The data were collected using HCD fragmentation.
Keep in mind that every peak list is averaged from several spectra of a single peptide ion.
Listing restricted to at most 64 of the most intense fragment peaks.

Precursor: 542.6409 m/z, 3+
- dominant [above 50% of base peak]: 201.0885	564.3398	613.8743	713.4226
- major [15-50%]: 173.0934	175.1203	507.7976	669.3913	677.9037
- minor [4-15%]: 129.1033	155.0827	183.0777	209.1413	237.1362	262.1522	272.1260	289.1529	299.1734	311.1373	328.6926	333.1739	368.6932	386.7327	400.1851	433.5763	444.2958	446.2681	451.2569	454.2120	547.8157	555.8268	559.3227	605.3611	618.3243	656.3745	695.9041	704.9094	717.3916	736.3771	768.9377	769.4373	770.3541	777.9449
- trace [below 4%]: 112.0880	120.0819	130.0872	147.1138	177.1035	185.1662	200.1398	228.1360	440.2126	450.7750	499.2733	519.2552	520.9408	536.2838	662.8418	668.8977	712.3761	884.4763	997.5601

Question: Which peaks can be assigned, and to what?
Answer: y1 = 175.1203 | y6^2 = 386.7327 | y7^2 = 451.2569 | y8^2 = 507.7976 | y9^2 = 564.3398 | y10^2 = 613.8743 | y11^2 = 677.9037 | y12^2 = 713.4226 | y13^2 = 777.9449 | b2 = 201.0885 | b3 = 272.1260 | b4 = 400.1851 | y7-17 = 884.4763 | y8-17 = 997.5601 | y9-17^2 = 555.8268 | y10-17^2 = 605.3611 | y11-18^2 = 668.8977 | y11-17^2 = 669.3913 | y12-17^2 = 704.9094 | y13-18^2 = 768.9377 | y13-17^2 = 769.4373 | b2-18 = 183.0777 | a2 = 173.0934 | internal QV-28 = 200.1398 | internal QV = 228.1360 | internal AQV = 299.1734 | imm(R-17) = 112.0880

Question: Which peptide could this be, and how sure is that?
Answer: AEAQVIIEQANKRR
Match probability: 0.99

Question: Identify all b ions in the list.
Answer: b2, b3 and b4.

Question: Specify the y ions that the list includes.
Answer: y1, y6, y7, y8, y9, y10, y11, y12 and y13.

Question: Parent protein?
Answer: ATP synthase subunit b (atpF, P0ABA0), residues 70 to 83.